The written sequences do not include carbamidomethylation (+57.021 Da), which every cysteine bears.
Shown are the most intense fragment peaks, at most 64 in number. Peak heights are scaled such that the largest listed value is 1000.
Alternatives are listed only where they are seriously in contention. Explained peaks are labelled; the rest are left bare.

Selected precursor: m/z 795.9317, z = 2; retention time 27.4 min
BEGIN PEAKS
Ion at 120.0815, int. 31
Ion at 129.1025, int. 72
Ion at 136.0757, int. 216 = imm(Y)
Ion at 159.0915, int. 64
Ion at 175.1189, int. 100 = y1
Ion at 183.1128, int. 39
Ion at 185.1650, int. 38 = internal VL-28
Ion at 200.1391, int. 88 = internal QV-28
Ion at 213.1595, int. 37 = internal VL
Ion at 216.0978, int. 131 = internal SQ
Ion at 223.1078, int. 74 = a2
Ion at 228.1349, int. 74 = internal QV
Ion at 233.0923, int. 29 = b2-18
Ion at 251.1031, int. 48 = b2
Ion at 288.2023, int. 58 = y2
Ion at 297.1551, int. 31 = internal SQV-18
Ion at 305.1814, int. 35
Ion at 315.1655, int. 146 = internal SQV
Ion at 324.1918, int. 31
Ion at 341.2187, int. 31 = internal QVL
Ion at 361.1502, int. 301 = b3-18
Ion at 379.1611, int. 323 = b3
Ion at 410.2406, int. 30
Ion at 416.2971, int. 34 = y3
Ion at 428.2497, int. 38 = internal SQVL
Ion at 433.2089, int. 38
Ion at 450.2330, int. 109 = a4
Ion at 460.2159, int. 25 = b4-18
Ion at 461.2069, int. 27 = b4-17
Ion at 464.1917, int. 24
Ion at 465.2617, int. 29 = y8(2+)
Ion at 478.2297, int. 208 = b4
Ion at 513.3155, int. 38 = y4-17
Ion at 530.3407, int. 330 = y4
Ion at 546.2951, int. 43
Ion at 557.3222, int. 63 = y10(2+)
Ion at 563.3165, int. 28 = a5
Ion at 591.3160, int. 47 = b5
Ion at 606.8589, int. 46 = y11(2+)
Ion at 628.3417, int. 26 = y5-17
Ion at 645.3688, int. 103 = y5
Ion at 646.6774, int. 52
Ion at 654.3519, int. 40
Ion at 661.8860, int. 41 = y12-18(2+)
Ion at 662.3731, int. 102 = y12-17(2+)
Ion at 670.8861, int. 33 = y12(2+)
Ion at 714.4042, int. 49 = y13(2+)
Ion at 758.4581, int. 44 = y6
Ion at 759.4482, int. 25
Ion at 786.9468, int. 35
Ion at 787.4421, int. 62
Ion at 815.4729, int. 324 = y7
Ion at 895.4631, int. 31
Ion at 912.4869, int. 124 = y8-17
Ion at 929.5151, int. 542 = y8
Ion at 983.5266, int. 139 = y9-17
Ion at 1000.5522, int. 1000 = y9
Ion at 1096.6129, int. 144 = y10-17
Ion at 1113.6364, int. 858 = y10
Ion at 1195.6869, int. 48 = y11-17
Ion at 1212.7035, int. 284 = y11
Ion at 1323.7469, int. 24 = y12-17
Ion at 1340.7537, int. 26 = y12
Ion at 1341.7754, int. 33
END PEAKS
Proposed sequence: YSQVLANGLDNKLR
Confidence in the match: very high
Modified residues: none | Monoisotopic mass: 1589.8526 Da | Precursor mass error: -2.3 ppm | Intensity explained: 91% | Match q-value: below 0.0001 | From protein: Small ribosomal subunit protein uS13 (RPS18, P62269) | Protein positions: 95-108 | Protein's organism: Homo sapiens

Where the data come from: Material from Homo sapiens was analysed. Conditions of this sample: strain: HEK293T; material: cells; treatment: paclitaxel (mitotic arrest); time: mitosis; medium: DMEM with 10% fetal bovine serum; extract: anti-FLAG immunoprecipitation, in-gel digest. The digest was prepared with trypsin. Setup: Q Exactive HF, HCD.